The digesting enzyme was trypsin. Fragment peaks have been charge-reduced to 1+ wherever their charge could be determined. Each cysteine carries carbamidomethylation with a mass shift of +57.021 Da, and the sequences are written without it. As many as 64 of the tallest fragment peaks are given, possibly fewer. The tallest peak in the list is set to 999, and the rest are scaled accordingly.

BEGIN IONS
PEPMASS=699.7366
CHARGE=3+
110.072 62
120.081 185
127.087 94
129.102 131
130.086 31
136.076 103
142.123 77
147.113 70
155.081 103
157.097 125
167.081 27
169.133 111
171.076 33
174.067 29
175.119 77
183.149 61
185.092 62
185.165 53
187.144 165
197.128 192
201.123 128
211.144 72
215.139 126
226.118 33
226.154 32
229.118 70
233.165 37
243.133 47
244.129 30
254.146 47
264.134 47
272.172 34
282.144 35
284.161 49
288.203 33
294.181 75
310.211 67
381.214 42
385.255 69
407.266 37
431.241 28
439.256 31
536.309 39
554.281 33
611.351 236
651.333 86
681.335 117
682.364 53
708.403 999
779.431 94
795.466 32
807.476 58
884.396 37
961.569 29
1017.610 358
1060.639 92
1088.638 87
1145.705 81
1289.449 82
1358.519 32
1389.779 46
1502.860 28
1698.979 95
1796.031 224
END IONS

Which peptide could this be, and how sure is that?
* ITSPPVLEDKPLVPPELPR [very high]

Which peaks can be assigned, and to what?
1017.610 y9, 611.351 y5, 1796.031 y16, 197.128 b2-H2O, 187.144 a2, 215.139 b2, 157.097 SP-CO internal, 1698.979 y15, 651.333 PPVLED internal, 1145.705 y10, 175.119 y1, 294.181 PPV internal, 211.144 PL internal, 385.255 y3, 310.211 PVL internal, 185.092 SP internal, 183.149 PL-CO internal, 807.476 y7, 284.161 b3-H2O, 243.133 LE internal, 264.134 SPP-H2O internal, 381.214 b4-H2O, 536.309 PPVLE internal, 407.266 PPVL internal, 282.144 SPP internal, 272.172 y2, 554.281 PVLED internal, 226.154 KP internal, 439.256 PVLE internal, 244.129 DK internal, 1502.860 y13, 167.081 SP-H2O internal

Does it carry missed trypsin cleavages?
Missed sites: 0.

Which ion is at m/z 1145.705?
m/z 1145.705 is identified as y10, representing the last 10 residues (KPLVPPELPR), charge 1+.

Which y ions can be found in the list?
y1, y2, y3, y5, y7, y9, y10, y13, y15 and y16.